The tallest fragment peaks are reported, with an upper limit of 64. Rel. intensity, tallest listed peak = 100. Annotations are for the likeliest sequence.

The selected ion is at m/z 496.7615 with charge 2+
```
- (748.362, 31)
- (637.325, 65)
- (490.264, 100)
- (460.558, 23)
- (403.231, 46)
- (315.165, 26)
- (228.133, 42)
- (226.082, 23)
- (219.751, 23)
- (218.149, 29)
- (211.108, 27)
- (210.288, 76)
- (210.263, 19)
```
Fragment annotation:
218.149 y2
403.231 y4
490.264 y5
637.325 y6
228.133 b2
315.165 y3-NH3
748.362 y7-NH3
211.108 b2-NH3
First choice: LNQFSANAK
Match probability: 0.99
PTMs: none; Elemental formula: C43H69N13O14; Error: -0.2 ppm; Matched intensity: 69%; Bond coverage: 5 of 8; From protein: Carboxyl-terminal-processing protease (ctpA, P42784); Location: 221-229; Order not fixed by the main ion series: L1-N2, A6-N7, A8-K9

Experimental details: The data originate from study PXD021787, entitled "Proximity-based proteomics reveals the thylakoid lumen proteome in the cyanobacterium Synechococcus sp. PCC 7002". The study covers Synechococcus sp. and Picosynechococcus sp. PCC 7002. Conditions of this sample: strain: PCC 7002; material: cells; medium: A+ medium, 37 °C, continuous light; treatment: biotin-phenol 2.5 mM 30 min then H2O2 10 mM 1 min (APEX2 labelling); extract: streptavidin enrichment of biotinylated proteins, on-bead trypsin digest. The proteins underwent trypsin digestion. MS/MS acquired on Q Exactive HF-X. Fragments with a clear isotope pattern were recalculated as singly charged ions.